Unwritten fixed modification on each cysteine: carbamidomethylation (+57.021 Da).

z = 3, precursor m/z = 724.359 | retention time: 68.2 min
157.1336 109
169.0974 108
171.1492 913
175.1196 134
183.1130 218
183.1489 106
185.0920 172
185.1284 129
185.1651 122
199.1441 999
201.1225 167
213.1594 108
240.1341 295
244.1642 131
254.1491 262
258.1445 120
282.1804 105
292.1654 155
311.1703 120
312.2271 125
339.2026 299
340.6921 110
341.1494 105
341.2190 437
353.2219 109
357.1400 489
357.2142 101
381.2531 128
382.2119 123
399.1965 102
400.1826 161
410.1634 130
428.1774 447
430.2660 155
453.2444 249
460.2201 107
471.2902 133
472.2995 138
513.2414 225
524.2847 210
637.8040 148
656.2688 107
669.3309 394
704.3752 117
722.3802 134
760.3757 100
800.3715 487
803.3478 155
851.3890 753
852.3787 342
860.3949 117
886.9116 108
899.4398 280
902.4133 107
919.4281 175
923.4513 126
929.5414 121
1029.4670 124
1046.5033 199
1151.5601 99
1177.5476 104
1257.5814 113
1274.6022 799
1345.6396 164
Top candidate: VVISAPSGDAPMFVMGVNHDK (confident, 99%)
Molecular formula: C95H151N25O29S2 | Explained intensity: 57% | Organism: Ectocarpus siliculosus | Residues whose order the peaks leave open: P6-D9, G16-V17, H19-K21
Assignments:
169.0974  int AP
171.1492  a2
183.1130  int IS-H2O
185.0920  int PS
185.1651  int VI-CO
199.1441  b2
201.1225  int IS
213.1594  int VI
312.2271  b3
357.1400  int PSGD
381.2531  b4-H2O
399.1965  y3
428.1774  int PSGDA
513.2414  y4
637.8040  y11 2+
669.3309  y6
800.3715  y7
851.3890  y16 2+
886.9116  y17 2+
899.4398  y8
1046.5033  y9
1177.5476  y10
1257.5814  y11-NH3
1274.6022  y11
1345.6396  y12

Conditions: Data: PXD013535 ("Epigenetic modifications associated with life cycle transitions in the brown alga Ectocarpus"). This one is from Ectocarpus siliculosus. Conditions of this sample: strain: Ec32; material: histones from isolated nuclei; extract: acid-extracted histones, SDS-PAGE gel band, protease digest. Protease for the digest: trypsin. Instrument used: Q Exactive HF-X. Fragmentation used: HCD.